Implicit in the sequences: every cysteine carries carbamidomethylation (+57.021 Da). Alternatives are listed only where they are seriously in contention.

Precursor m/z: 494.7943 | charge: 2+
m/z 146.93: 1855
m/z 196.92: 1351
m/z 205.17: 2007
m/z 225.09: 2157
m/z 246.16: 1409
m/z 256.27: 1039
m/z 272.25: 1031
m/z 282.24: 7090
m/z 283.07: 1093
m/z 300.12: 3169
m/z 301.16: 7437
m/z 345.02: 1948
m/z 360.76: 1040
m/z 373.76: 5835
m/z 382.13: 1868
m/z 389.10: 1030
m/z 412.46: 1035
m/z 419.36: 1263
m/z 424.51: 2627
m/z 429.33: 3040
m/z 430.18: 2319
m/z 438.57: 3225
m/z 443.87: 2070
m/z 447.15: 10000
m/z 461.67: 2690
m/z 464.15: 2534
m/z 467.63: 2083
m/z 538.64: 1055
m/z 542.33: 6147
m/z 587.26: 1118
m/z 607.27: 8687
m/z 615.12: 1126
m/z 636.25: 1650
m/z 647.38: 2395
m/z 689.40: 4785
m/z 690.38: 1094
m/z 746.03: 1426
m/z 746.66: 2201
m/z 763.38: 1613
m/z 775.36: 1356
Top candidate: (fo)-ITGFLKPGK
ID confidence: very likely
Close rivals: none in contention
Monoisotopic mass: 987.5753 Da
Source protein: Lipopolysaccharide-binding protein (LBP, P18428)
Residues: 398-406
Taxon: Homo sapiens
Order not shown by the fragments: P7-K9
Peak annotations:
m/z 146.93: 1855 "unassigned"
m/z 196.92: 1351 "unassigned"
m/z 205.17: 2007 "unassigned"
m/z 225.09: 2157 "b2-H2O"
m/z 246.16: 1409 "unassigned"
m/z 256.27: 1039 "unassigned"
m/z 272.25: 1031 "unassigned"
m/z 282.24: 7090 "unassigned"
m/z 283.07: 1093 "unassigned"
m/z 300.12: 3169 "b3"
m/z 301.16: 7437 "y3"
m/z 345.02: 1948 "unassigned"
m/z 360.76: 1040 "unassigned"
m/z 373.76: 5835 "y7++"
m/z 382.13: 1868 "unassigned"
m/z 389.10: 1030 "unassigned"
m/z 412.46: 1035 "unassigned"
m/z 419.36: 1263 "unassigned"
m/z 424.51: 2627 "y8++"
m/z 429.33: 3040 "y4"
m/z 430.18: 2319 "unassigned"
m/z 438.57: 3225 "unassigned"
m/z 443.87: 2070 "unassigned"
m/z 447.15: 10000 "b4"
m/z 461.67: 2690 "unassigned"
m/z 464.15: 2534 "unassigned"
m/z 467.63: 2083 "unassigned"
m/z 538.64: 1055 "unassigned"
m/z 542.33: 6147 "y5"
m/z 587.26: 1118 "unassigned"
m/z 607.27: 8687 "unassigned"
m/z 615.12: 1126 "unassigned"
m/z 636.25: 1650 "unassigned"
m/z 647.38: 2395 "unassigned"
m/z 689.40: 4785 "y6"
m/z 690.38: 1094 "y6 isotope"
m/z 746.03: 1426 "unassigned"
m/z 746.66: 2201 "unassigned"
m/z 763.38: 1613 "unassigned"
m/z 775.36: 1356 "unassigned"

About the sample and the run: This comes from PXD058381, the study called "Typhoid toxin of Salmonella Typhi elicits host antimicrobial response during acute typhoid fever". The sample was taken from Homo sapiens. The enzyme used for digestion was trypsin. Tandem mass spectra were obtained on LTQ Orbitrap Elite by means of CID fragmentation. Fragment tolerance: 0.5 m/z.